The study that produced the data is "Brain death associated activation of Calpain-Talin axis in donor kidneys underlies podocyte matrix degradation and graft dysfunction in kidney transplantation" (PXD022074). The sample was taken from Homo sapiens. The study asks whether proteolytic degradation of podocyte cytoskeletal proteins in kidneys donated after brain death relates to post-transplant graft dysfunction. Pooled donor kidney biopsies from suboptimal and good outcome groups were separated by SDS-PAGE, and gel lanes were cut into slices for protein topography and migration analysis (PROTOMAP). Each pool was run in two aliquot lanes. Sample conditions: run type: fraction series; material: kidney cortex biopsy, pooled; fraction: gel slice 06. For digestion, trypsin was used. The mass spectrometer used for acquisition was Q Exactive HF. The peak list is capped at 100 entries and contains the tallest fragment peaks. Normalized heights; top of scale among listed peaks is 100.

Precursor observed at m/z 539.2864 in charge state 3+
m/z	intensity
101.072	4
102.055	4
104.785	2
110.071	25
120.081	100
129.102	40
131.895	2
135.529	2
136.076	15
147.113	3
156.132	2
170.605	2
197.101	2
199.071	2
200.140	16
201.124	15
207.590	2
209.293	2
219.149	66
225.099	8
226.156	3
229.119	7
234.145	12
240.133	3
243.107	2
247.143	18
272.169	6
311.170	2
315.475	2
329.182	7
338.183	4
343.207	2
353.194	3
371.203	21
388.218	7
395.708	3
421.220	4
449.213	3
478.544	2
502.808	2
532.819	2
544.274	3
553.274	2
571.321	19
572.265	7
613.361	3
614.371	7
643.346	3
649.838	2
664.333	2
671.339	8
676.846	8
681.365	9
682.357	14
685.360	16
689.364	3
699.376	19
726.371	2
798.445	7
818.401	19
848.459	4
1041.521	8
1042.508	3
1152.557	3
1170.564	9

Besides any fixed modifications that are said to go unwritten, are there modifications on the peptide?
No, none.

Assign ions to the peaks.
120.081 imm(F), 219.149 a2, 129.102 y1-H2O, 110.071 imm(H), 371.203 y3, 571.321 y5, 699.376 y6, 818.401 b7, 247.143 b2, 200.140 int. AK, 685.360 y12^2+, 201.124 int. SL, 682.357 y6-NH3, 234.145 y2, 681.365 y6-H2O, 1170.564 y10, 225.099 int. HS, 676.846 y12-NH3^2+, 1041.521 y9, 798.445 y7, 329.182 int. AKE, 229.119 int. EV, 338.183 int. SLH, 102.055 imm(E), 101.072 imm(Q), 353.194 y3-H2O, 689.364 b6, 1152.557 y10-H2O, 147.113 y1, 649.838 y11^2+, 311.170 int. AKE-H2O, 726.371 b13-H2O^2+

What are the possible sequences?
FVAKENEVQSLHSK (very strong)

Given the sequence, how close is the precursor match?
A theoretical m/z of 539.2861 puts the error at +0.5 ppm.